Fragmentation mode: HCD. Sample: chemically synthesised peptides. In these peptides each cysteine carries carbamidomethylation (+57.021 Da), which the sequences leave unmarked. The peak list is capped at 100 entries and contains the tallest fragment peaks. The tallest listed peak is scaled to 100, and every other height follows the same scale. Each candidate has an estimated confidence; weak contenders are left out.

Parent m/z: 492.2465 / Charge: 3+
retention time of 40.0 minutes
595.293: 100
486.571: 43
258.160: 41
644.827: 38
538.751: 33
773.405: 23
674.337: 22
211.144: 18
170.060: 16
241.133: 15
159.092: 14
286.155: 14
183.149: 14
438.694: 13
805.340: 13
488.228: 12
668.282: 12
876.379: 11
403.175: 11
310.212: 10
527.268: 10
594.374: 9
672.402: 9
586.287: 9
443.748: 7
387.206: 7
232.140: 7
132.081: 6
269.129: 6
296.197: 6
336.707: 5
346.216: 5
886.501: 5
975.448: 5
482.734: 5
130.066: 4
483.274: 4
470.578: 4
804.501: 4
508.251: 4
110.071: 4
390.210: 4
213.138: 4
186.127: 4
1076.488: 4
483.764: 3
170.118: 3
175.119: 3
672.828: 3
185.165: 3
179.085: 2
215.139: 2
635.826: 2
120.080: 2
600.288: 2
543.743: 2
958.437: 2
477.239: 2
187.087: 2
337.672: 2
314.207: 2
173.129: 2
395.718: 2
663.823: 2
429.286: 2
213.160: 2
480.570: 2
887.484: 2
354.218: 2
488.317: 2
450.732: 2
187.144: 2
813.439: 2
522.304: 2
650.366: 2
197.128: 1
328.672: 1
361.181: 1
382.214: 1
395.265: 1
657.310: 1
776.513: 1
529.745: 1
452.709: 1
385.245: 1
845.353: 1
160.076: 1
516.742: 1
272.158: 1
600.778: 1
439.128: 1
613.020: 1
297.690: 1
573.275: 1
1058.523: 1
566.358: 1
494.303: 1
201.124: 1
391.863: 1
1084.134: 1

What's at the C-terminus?
R, arginine.

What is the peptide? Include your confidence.
WVLTVAHCFEGR
Estimated confidence: 99%

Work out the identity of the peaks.
110.071 immonium H, 120.080 immonium F, 159.092 immonium W, 173.129 internal TV-CO, 175.119 y1, 185.165 internal VL-CO, 187.144 internal LT-CO, 197.128 internal LT-H2O, 201.124 internal TV, 213.160 internal VL, 215.139 internal LT, 232.140 y2, 258.160 a2, 272.158 internal TVA, 286.155 b2, 296.197 internal VLT-H2O, 314.207 internal VLT, 361.181 y3, 385.245 internal LTVA, 403.175 y6(2+), 438.694 y7(2+), 486.571 parent-NH3(3+), 488.228 y8(2+), 508.251 y4, 529.745 y9-H2O(2+), 538.751 y9(2+), 586.287 y10-H2O(2+), 595.293 y10(2+), 635.826 y11-H2O(2+), 644.827 y11(2+), 668.282 y5, 805.340 y6, 876.379 y7, 975.448 y8, 1076.488 y9